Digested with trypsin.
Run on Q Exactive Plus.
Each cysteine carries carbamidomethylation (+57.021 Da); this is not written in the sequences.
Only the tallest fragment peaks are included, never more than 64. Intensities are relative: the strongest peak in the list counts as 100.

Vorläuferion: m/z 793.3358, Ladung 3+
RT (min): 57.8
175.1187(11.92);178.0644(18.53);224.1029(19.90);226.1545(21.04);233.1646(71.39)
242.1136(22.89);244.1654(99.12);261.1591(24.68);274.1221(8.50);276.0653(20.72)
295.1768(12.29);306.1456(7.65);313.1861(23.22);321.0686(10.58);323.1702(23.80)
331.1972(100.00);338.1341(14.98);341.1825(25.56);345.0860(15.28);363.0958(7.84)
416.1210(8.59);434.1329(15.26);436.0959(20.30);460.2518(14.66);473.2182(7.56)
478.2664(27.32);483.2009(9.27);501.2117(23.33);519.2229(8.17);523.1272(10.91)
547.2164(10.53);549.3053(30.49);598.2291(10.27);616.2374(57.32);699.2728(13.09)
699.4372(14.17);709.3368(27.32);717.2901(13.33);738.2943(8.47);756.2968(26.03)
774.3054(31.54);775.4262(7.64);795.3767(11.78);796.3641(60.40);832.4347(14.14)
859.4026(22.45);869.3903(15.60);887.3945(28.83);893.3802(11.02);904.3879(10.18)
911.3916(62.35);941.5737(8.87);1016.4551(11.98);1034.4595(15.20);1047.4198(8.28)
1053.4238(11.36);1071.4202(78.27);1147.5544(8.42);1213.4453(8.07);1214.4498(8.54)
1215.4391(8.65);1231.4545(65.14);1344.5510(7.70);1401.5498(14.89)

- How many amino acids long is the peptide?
  It has 21 residues.

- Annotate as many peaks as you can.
  244.1654 y2+ +PK
331.1972 y3+ +S
478.2664 y4+ +F
549.3053 y5+ +A
709.3368 y6+ +C
796.3641 y7+ +S
911.3916 y8+ +D
1071.4202 y9+ +C
1231.4545 y10+ +C
616.2374 y10++
1344.5510 y11+ +L
1401.5498 y12+ +G
261.1591 b2+ +FL
1034.4595 b10+
1147.5544 b11+ +L
226.1545 y2-H2O+
313.1861 y3-H2O+
460.2518 y4-H2O+
893.3802 y8-H2O+
1053.4238 y9-H2O+
1213.4453 y10-H2O+
1016.4551 b10-H2O+
233.1646 a2+
224.1029 PGS-H2O internal
242.1136 PGS internal
274.1221 LC internal
276.0653 CD internal
306.1456 AFS internal
321.0686 CC internal
341.1825 PGSV internal
345.0860 CDS-H2O internal
363.0958 CDS internal
434.1329 CDTG internal
436.0959 CCD internal
501.2117 PGSVC internal
523.1272 CCDS internal
1214.4498 y10-H2O+ isotope

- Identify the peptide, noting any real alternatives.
    FLPGSVCDTGLCCDSCAFSPK, firm, 99%

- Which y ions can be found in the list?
  y2, y3, y4, y5, y6, y7, y8, y9, y10, y11 and y12.

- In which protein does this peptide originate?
  Disintegrin and metalloproteinase domain-containing protein 2 (JEQ12_013260, A0A835ZS50), residues 420 to 440; number of other genes with the same peptide: 1.

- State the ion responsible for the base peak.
  The ion y3+ accounts for m/z 331.1972: the last 3 residues (SPK), charge 1+.